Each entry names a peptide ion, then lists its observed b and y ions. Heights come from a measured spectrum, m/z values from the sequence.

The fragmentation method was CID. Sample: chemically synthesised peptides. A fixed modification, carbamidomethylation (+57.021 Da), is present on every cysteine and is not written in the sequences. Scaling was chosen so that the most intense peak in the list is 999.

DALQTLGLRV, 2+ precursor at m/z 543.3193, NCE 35
187.071	20	b(2)
274.187	120	y(2)
300.155	70	b(3)
387.271	50	y(3)
393.745	20	y(7)++
428.214	80	b(4)
444.293	310	y(4)
450.287	80	y(8)++
484.780	999	b(9)++
485.806	60	y(9)++
529.262	70	b(5)
557.377	80	y(5)
642.346	130	b(6)
658.425	170	y(6)
699.367	30	b(7)
786.483	160	y(7)
812.451	90	b(8)
968.552	40	b(9)

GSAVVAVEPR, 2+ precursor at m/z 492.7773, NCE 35
175.119	16	y(1)
216.098	64	b(3)
272.172	435	y(2)
286.164	16	y(5)++
315.166	322	b(4)
335.698	16	y(6)++
385.232	64	y(7)++
401.214	741	y(3)
414.235	596	b(5)
420.751	81	y(8)++
464.267	113	y(9)++
485.272	354	b(6)
500.283	500	y(4)
571.320	999	y(5)
584.340	532	b(7)
670.388	838	y(6)
713.383	338	b(8)
769.457	64	y(7)

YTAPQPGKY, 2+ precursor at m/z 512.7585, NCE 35
182.081	100	y(1)
265.118	250	b(2)
296.658	30	y(5)++
310.176	30	y(2)
336.155	50	b(3)
345.184	40	y(6)++
367.198	20	y(3)
380.703	200	y(7)++
422.222	30	b(8)++
431.227	10	y(8)++
433.208	10	b(4)
464.250	999	y(4)
561.267	719	b(5)
592.309	20	y(5)
658.320	20	b(6)
689.362	819	y(6)
715.341	40	b(7)
760.399	829	y(7)
843.436	290	b(8)
861.446	70	y(8)

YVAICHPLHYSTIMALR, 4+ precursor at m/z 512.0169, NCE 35
263.139	60	b(2)
359.240	30	y(3)
447.885	20	b(11)+++
490.281	60	y(4)
546.276	10	b(9)++
571.297	30	y(14)+++
594.976	999	y(15)+++
603.365	10	y(5)
627.999	70	y(16)+++
651.355	10	y(11)++
704.412	20	y(6)
721.848	30	b(12)++
778.390	20	b(13)++
799.900	20	y(13)++

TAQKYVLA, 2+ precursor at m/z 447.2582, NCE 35
173.092	250	b(2)
203.139	280	y(2)
215.126	50	b(4)++
301.151	40	b(3)
302.207	40	y(3)
346.192	130	b(6)++
361.216	320	y(6)++
396.734	40	y(7)++
402.734	999	b(7)++
429.246	170	b(4)
465.271	30	y(4)
592.309	60	b(5)
593.366	190	y(5)
691.377	789	b(6)
721.424	739	y(6)
792.461	10	y(7)
804.461	350	b(7)

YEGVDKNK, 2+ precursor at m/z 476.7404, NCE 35
147.113	43	y(1)
261.156	65	y(2)
293.113	369	b(2)
302.177	22	y(5)++
330.687	109	y(6)++
350.135	65	b(3)
389.251	217	y(3)
395.209	109	y(7)++
403.688	43	b(7)++
449.203	152	b(4)
504.278	195	y(4)
564.230	217	b(5)
603.346	65	y(5)
660.367	999	y(6)
692.325	22	b(6)
789.410	65	y(7)
806.368	87	b(7)

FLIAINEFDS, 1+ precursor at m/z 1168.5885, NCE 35
374.244	50	b(3)
445.281	160	b(4)
497.188	10	y(4)
558.365	240	b(5)
611.231	110	y(5)
672.408	110	b(6)
724.315	150	y(6)
795.352	220	y(7)
801.451	430	b(7)
908.436	160	y(8)
948.519	509	b(8)
1063.546	999	b(9)

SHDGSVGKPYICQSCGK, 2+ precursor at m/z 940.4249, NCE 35
340.125	30	b(3)
364.165	20	y(3)
397.147	20	b(4)
451.197	40	y(4)
484.179	60	b(5)
508.220	30	y(8)++
514.743	40	b(10)++
579.255	40	y(5)
583.247	150	b(6)
640.269	90	b(7)
649.305	10	y(11)++
651.301	30	b(12)++
715.330	60	b(13)++
739.286	190	y(6)
742.355	20	y(13)++
758.846	30	b(14)++
768.363	390	b(8)
770.866	160	y(14)++
828.379	140	y(15)++
838.861	20	b(15)++
852.370	70	y(7)
865.416	50	b(9)
867.372	20	b(16)++
896.909	350	y(16)++
1015.434	20	y(8)
1028.480	40	b(10)
1112.486	999	y(9)
1141.564	110	b(11)
1240.581	70	y(10)
1297.603	270	y(11)
1301.594	30	b(12)
1396.671	50	y(12)
1429.653	50	b(13)
1483.703	20	y(13)
1516.685	20	b(14)
1540.725	120	y(14)
1655.752	30	y(15)

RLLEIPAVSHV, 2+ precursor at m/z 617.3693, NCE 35
255.145	240	y(2)
342.177	310	y(3)
361.713	30	y(7)++
383.277	20	b(3)
397.250	20	b(7)++
441.246	80	y(4)
446.784	40	b(8)++
490.300	70	b(9)++
512.319	400	b(4)
539.319	10	y(10)++
558.830	999	b(10)++
609.336	330	y(6)
625.403	340	b(5)
722.456	110	b(6)
793.493	220	b(7)
892.561	899	b(8)
964.546	10	y(9)
979.594	869	b(9)
1077.630	30	y(10)